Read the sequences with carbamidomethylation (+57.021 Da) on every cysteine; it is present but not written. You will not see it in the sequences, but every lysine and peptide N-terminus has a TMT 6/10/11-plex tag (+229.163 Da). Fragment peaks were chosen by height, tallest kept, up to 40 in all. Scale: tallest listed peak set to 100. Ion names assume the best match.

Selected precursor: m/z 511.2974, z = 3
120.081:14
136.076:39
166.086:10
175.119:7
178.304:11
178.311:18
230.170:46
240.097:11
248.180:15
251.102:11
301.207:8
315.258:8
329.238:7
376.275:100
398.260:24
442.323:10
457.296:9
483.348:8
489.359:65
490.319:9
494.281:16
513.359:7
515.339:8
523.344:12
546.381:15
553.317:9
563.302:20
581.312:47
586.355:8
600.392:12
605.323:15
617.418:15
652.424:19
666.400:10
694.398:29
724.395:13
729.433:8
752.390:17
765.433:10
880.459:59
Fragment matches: 376.275 (y1 +K), 489.359 (y2 +L), 652.424 (y3 +Y), 494.281 (b2 +TY), 581.312 (b3 +S), 694.398 (b4 +L), 765.433 (b5 +A), 880.459 (b6 +D), 563.302 (b3-H2O), 553.317 (a3), 666.400 (a4), 251.102 (int. YS), 136.076 (immonium Y), 230.170 (whole tag)
Peptide call: TYSLADYLK (0.99)
Chemical formula: C66[13C]8H116N12[15N]2O20
Calculated monoisotopic mass: 1530.8699 Da
Precursor error: +0.3 ppm
Share of listed intensity explained: 62%
Taxon: Mus musculus
Measured neutral mass: 1530.870 Da
Stretches of unproven order: T1-Y2

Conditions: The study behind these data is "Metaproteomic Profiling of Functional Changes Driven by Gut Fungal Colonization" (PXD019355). organism=Mus musculus. Protein cleavage by trypsin. Run on Orbitrap Fusion Lumos, fragmented with HCD.